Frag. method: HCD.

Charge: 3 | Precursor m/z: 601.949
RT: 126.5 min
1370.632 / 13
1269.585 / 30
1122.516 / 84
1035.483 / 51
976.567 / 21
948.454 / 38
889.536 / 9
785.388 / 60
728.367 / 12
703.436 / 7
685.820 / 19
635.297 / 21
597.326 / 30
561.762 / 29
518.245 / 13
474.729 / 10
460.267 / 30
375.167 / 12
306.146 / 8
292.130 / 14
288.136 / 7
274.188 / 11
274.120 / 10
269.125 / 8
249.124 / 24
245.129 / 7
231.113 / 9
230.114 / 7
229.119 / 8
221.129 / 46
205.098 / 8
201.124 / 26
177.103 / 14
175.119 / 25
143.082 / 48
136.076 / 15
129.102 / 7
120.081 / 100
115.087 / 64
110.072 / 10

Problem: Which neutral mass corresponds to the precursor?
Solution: It is 1802.825 Da, since (m/z − 1.00728) × 3 gives that value.

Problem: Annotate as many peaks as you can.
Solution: 175.119 [y1] | 274.188 [y2] | 460.267 [y3] | 597.326 [y4] | 728.367 [y5] | 785.388 [y6] | 948.454 [y7] | 474.729 [y7(2+)] | 1035.483 [y8] | 518.245 [y8(2+)] | 1122.516 [y9] | 561.762 [y9(2+)] | 1269.585 [y10] | 635.297 [y10(2+)] | 1370.632 [y11] | 685.820 [y11(2+)] | 143.082 [b2] | 230.114 [b3] | 269.125 [b4-H2O] | 115.087 [a2] | 177.103 [internal GF-CO] | 205.098 [internal GF] | 221.129 [internal FT-CO] | 231.113 [internal FT-H2O] | 249.124 [internal FT] | 274.120 [internal SGF-H2O] | 288.136 [internal GFT-H2O] | 292.130 [internal SGF] | 306.146 [internal GFT] | 110.072 [immonium H] | 120.081 [immonium F] | 136.076 [immonium Y]

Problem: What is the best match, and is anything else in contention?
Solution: AASGFTFSSYGMHWVR
Estimated confidence: very high
Other contenders: n/a

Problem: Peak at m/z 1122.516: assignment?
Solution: Identity of m/z 1122.516: y9 - the last 9 residues (SSYGMHWVR), charge 1+.